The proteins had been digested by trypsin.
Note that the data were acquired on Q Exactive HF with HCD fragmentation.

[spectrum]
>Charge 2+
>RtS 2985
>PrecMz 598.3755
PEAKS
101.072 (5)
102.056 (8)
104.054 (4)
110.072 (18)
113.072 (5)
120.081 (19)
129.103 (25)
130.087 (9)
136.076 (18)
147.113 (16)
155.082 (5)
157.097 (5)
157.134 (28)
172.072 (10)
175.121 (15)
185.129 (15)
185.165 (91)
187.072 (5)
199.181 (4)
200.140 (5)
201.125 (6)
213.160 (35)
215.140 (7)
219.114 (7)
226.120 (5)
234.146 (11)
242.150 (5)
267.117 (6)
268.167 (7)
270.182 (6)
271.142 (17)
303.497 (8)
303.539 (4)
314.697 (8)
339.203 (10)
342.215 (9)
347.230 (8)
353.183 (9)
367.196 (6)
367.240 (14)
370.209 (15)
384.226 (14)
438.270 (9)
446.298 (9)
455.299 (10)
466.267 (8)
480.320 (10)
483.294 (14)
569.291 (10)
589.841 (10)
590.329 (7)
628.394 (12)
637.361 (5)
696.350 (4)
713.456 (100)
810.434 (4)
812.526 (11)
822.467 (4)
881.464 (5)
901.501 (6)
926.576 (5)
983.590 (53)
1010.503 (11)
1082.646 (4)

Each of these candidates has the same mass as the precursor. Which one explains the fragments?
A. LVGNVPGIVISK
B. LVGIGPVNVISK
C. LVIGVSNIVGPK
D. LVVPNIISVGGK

A. The b and y ion matches total 13 for A, 9 for B, 4 for C and 4 for D.

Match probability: 0.99
Annotation:
m/z 129.103: y(1)-H2O
m/z 130.087: y(1)-NH3
m/z 147.113: y(1)
m/z 155.082: internal-PG
m/z 157.097: internal-VG
m/z 172.072: internal-GN
m/z 185.165: a(2)
m/z 201.125: internal-IS
m/z 213.160: b(2)
m/z 234.146: y(2)
m/z 268.167: internal-PGI
m/z 270.182: b(3)
m/z 271.142: internal-VGN
m/z 347.230: y(3)
m/z 367.196: b(4)-NH3
m/z 370.209: internal-VGNV
m/z 384.226: b(4)
m/z 446.298: y(4)
m/z 455.299: a(5)
m/z 466.267: b(5)-NH3
m/z 480.320: internal-PGIVI
m/z 483.294: b(5)
m/z 637.361: b(7)
m/z 713.456: y(7)
m/z 812.526: y(8)
m/z 926.576: y(9)
m/z 983.590: y(10)